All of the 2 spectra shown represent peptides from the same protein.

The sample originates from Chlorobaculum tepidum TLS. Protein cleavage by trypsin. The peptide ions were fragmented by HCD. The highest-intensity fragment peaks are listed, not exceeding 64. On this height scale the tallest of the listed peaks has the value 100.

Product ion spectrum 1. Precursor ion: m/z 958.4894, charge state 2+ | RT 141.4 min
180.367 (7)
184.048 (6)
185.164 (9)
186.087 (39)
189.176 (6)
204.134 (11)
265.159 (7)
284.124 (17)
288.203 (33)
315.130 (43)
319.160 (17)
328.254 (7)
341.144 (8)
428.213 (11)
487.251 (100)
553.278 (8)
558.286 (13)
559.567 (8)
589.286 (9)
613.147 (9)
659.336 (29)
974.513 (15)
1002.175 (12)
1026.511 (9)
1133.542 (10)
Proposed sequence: NAELQLSWTTITAPADGK, probability 0.99
Matched peaks: 487.251 [y5]; 315.130 [b3]; 186.087 [b2]; 659.336 [y7]; 284.124 [internal PAD]; 319.160 [y3]; 974.513 [y10]; 558.286 [y6]; 204.134 [y2]; 428.213 [b4]; 341.144 [internal PADG]

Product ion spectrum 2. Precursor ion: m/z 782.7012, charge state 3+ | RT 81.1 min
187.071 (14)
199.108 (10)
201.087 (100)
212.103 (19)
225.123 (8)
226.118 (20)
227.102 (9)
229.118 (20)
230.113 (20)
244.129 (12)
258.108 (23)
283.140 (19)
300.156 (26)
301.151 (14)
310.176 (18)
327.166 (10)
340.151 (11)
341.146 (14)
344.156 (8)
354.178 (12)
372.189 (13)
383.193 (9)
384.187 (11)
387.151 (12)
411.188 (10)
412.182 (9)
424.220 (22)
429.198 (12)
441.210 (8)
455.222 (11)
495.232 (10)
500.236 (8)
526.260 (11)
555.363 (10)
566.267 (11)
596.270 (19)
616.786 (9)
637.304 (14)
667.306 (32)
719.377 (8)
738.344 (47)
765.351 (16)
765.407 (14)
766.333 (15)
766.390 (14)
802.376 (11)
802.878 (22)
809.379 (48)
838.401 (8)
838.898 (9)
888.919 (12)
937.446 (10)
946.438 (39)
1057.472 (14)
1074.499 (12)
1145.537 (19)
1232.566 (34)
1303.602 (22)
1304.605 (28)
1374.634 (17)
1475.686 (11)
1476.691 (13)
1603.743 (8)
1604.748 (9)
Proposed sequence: AELDAATAGATAASAQHAAAGDNYK, probability 0.99
Matched peaks: 201.087 [b2]; 809.379 [y8]; 738.344 [y7]; 946.438 [y9]; 1232.566 [y12]; 667.306 [y6]; 1304.605 [y13 iso1]; 300.156 [internal LDA]; 258.108 [internal DAA]; 1303.602 [y13]; 424.220 [y3]; 230.113 [internal TAG]; 226.118 [internal AAT-H2O]; 229.118 [internal LD]; 596.270 [y5]; 1145.537 [y11]; 212.103 [internal TAG-H2O]; 310.176 [y2]; 1374.634 [y14]; 765.351 [y16-NH3(2+)]; 301.151 [internal ATAG]; 1057.472 [y10-NH3]; 187.071 [internal DA]; 1476.691 [y15 iso1]; 244.129 [internal AAT]; 429.198 [b4]; 1074.499 [y10]; 802.376 [y17(2+)]; 1475.686 [y15]; 411.188 [b4-H2O]; 1604.748 [y17 iso1]; 616.786 [y12(2+)]; 500.236 [b5]; 1603.743 [y17]

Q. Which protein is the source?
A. Multidrug resistance protein A (emrA, Q8KG63).

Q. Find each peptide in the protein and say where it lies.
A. AELDAATAGATAASAQHAAAGDNYK (154-178), NAELQLSWTTITAPADGK (193-210).

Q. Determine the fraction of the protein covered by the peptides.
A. 43 of the 330 residues, or 13%.